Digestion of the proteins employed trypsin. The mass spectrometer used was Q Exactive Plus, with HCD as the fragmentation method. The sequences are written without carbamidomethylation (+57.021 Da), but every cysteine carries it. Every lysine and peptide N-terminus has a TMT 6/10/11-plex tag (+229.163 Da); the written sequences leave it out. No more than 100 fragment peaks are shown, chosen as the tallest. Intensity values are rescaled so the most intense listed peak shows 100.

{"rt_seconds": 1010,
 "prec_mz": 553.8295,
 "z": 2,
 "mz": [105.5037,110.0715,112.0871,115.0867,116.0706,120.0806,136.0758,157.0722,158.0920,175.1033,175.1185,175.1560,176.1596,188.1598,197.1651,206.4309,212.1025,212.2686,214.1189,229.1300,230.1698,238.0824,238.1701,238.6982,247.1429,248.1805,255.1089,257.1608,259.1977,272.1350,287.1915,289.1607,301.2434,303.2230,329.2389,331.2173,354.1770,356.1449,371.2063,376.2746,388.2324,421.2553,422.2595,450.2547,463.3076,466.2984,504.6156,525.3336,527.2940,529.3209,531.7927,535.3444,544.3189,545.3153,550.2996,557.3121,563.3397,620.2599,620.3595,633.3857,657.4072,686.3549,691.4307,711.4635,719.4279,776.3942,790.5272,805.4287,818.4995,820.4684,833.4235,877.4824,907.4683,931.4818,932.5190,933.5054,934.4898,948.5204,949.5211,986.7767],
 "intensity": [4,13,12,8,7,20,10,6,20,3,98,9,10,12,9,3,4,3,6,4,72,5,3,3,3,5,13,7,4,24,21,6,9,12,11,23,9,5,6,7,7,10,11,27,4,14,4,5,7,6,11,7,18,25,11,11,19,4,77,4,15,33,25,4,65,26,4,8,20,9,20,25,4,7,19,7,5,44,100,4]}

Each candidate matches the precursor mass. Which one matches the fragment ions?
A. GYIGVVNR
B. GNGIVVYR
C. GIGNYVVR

The answer is A, GYIGVVNR. Matched b and y ions stand at 12 for A, 3 for B and 3 for C.

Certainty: firm, 99%
Peak assignments:
y1 175.1185
y2 289.1607
y3 388.2324
y5 544.3189
y6 657.4072
y7 820.4684
b1 287.1915
b2 450.2547
b3 563.3397
b4 620.3595
b5 719.4279
b6 818.4995
y1-NH3 158.0920
y2-NH3 272.1350
y3-NH3 371.2063
y5-NH3 527.2940
a1 259.1977
a2 422.2595
a3 535.3444
a5 691.4307
precursor-NH3²⁺ 545.3153
internal VN 214.1189
imm. R-NH3 112.0871
imm. Y 136.0758
whole tag 230.1698